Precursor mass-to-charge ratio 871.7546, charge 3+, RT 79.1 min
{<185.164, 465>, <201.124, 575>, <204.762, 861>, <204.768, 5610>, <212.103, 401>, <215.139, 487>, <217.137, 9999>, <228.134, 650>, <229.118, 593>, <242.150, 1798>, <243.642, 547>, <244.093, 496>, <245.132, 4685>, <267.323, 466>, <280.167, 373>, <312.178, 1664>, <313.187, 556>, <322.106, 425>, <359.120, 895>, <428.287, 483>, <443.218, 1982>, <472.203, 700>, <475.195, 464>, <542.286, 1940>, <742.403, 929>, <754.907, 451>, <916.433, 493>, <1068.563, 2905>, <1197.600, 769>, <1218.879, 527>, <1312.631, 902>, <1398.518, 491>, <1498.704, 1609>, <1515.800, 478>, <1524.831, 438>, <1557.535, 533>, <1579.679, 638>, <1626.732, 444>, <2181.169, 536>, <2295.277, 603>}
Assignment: MIINEDLQASWDEPTQTVVMHR, probability 0.90
PTMs: none
Chemical formula: C112H177N31O37S2
Calculated monoisotopic mass: 2612.2363 Da
Mass error: +2.2 ppm
Share of listed intensity explained: 67%
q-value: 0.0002
Peak annotations:
int(TV) 201.12
a2 217.14
int(IN) 228.13
int(DL) 229.12
int(LQ) 242.15
int(NE) 244.09
b2 245.13
y2 312.18
int(LQA) 313.19
int(NED) 359.12
y3 443.22
int(INED) 472.20
y4 542.29
y6 742.40
y9 1068.56
y10 1197.60
y11 1312.63
y12 1498.70

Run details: Enzyme used for proteolysis: trypsin. Instrument | Q Exactive.